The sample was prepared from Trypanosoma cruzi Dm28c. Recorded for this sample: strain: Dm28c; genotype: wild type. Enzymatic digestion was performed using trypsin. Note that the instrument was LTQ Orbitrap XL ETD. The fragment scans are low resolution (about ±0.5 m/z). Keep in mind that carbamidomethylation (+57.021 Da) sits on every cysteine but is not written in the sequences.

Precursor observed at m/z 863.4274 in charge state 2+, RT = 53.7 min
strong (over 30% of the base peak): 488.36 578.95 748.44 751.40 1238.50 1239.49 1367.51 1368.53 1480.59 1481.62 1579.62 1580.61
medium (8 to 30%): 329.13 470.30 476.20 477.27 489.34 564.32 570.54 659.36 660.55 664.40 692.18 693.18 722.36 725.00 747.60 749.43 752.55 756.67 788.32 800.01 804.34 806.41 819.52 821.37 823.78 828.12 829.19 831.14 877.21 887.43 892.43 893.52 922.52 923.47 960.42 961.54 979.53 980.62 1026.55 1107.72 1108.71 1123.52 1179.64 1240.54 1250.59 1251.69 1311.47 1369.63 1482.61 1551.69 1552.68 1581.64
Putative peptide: [+27.9949]-SVNFAQERYDEIVK
Match probability: 80%
Other candidates: S[+27.9949]VNFAQERYDEIVK (prob. 10%)
Too few site-determining ions to place the modification firmly.
From protein: Elongation factor 1-alpha (Ef-1-alpha) (TCDM_04654, V5DGZ5)
Organism: Trypanosoma cruzi
Peak identities for the first candidate: 488.36 y4+ | 922.52 y7+ | 1179.64 y9+ | 1250.59 y10+ | 329.13 b3+ | 476.20 b4+ | 804.34 b7+ | 960.42 b8+ | 1123.52 b9+ | 1238.50 b10+ | 1367.51 b11+ | 1480.59 b12+ | 1579.62 b13+ | 470.30 y4-H2O+ | 1551.69 a13+ | 477.27 b4+ 13C | 489.34 y4+ 13C | 961.54 b8+ 13C | 1239.49 b10+ 13C | 1251.69 y10+ 13C | 1368.53 b11+ 13C | 1481.62 b12+ 13C | 1580.61 b13+ 13C